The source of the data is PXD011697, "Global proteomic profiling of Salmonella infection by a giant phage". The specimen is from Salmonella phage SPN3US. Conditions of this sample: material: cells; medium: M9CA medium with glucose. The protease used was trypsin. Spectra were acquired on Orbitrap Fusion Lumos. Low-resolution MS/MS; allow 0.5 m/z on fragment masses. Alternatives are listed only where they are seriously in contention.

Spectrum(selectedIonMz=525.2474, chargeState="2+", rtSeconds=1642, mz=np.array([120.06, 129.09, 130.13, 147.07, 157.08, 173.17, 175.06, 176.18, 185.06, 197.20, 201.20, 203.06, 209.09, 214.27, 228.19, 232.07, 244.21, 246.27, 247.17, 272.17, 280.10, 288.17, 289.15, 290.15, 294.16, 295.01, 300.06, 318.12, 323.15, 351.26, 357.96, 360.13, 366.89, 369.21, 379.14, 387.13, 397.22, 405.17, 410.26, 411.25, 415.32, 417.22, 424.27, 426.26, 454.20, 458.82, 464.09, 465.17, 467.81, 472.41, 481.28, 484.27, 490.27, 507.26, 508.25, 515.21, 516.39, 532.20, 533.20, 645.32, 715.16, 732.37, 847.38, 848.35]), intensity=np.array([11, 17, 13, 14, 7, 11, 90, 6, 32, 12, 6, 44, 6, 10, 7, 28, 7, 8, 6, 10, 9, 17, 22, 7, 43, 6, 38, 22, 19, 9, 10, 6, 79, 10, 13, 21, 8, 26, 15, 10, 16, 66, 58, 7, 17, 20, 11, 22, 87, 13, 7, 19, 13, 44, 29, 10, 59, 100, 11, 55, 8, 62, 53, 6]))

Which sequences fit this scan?
DSDSLDKNR (near certain)

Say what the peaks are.
* 532.20 = y4
* 175.06 = y1 or a2
* 467.81 = y8^2
* 366.89 = y6^2
* 417.22 = y3
* 732.37 = y6
* 516.39 = prec-H2O^2
* 424.27 = y7^2
* 645.32 = y5
* 847.38 = y7
* 203.06 = b2
* 300.06 = b3-H2O
* 185.06 = b2-H2O
* 405.17 = b4
* 318.12 = b3
* 289.15 = y2
* 387.13 = b4-H2O
* 323.15 = y5^2
* 533.20 = y4 13C
* 515.21 = y4-NH3
* 157.08 = y1-H2O
* 848.35 = y7 13C

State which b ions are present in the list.
b2, b3 and b4.